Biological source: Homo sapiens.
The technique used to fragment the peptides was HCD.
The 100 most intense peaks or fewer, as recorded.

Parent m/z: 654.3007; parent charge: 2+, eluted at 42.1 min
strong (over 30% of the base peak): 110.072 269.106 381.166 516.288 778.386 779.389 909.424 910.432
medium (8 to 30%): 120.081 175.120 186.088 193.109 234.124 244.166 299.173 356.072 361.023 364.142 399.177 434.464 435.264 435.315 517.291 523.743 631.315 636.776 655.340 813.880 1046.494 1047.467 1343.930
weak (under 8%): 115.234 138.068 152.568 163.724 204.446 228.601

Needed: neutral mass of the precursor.
Using (m/z − 1.00728) × 2, the mass is 1306.587 Da.

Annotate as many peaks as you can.
- H immonium, 110.072
- F immonium, 120.081
- y1, 175.120
- int GQ, 186.088
- a2, 234.124
- int HM, 269.106
- b3-18, 381.166
- b3, 399.177
- y5, 516.288
- y5+i, 517.291
- y9(2+), 523.743
- y6, 631.315
- y7, 778.386
- y7+i, 779.389
- y8, 909.424
- y8+i, 910.432
- y9, 1046.494

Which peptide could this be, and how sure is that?
1. NFHMFDVGGQR	0.99

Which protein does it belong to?
Guanine nucleotide-binding protein G(s) subunit alpha isoforms short (GNAS, P63092), residues 218 to 228; it is shared, with other genes numbering 1.